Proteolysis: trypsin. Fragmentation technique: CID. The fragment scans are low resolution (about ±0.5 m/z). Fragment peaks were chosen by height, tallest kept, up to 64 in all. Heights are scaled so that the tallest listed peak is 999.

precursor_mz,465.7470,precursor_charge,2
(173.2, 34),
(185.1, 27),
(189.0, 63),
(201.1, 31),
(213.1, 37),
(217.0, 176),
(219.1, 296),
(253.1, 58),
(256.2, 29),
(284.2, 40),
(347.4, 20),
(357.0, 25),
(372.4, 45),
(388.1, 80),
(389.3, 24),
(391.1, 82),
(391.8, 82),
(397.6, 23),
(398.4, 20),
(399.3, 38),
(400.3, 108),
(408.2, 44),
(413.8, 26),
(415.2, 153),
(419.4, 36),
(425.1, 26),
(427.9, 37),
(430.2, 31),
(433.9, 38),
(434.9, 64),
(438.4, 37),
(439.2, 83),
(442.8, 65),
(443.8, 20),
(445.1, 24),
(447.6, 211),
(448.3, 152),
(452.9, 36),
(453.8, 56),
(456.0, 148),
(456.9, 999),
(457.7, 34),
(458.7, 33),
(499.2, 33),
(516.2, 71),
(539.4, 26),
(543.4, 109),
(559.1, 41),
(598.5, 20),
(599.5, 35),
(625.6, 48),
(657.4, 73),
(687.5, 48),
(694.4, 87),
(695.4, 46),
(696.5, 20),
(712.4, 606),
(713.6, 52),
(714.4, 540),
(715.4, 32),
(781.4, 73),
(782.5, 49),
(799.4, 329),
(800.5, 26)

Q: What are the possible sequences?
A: DTGNKPVSL
Conf.: 99%

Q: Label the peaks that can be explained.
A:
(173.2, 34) n/a,
(185.1, 27) n/a,
(189.0, 63) a2,
(201.1, 31) y2-18,
(213.1, 37) n/a,
(217.0, 176) b2,
(219.1, 296) y2,
(253.1, 58) n/a,
(256.2, 29) b3-18,
(284.2, 40) n/a,
(347.4, 20) n/a,
(357.0, 25) n/a,
(372.4, 45) n/a,
(388.1, 80) b4,
(389.3, 24) b4 iso1,
(391.1, 82) n/a,
(391.8, 82) n/a,
(397.6, 23) n/a,
(398.4, 20) n/a,
(399.3, 38) n/a,
(400.3, 108) b8^2,
(408.2, 44) n/a,
(413.8, 26) n/a,
(415.2, 153) y4,
(419.4, 36) n/a,
(425.1, 26) n/a,
(427.9, 37) n/a,
(430.2, 31) n/a,
(433.9, 38) n/a,
(434.9, 64) n/a,
(438.4, 37) n/a,
(439.2, 83) n/a,
(442.8, 65) n/a,
(443.8, 20) n/a,
(445.1, 24) n/a,
(447.6, 211) n/a,
(448.3, 152) n/a,
(452.9, 36) n/a,
(453.8, 56) n/a,
(456.0, 148) n/a,
(456.9, 999) p-18^2,
(457.7, 34) n/a,
(458.7, 33) n/a,
(499.2, 33) b5-17,
(516.2, 71) b5,
(539.4, 26) n/a,
(543.4, 109) y5,
(559.1, 41) n/a,
(598.5, 20) n/a,
(599.5, 35) n/a,
(625.6, 48) n/a,
(657.4, 73) y6,
(687.5, 48) n/a,
(694.4, 87) b7-18,
(695.4, 46) n/a,
(696.5, 20) n/a,
(712.4, 606) b7,
(713.6, 52) n/a,
(714.4, 540) y7,
(715.4, 32) y7 iso1,
(781.4, 73) b8-18,
(782.5, 49) n/a,
(799.4, 329) b8,
(800.5, 26) b8 iso1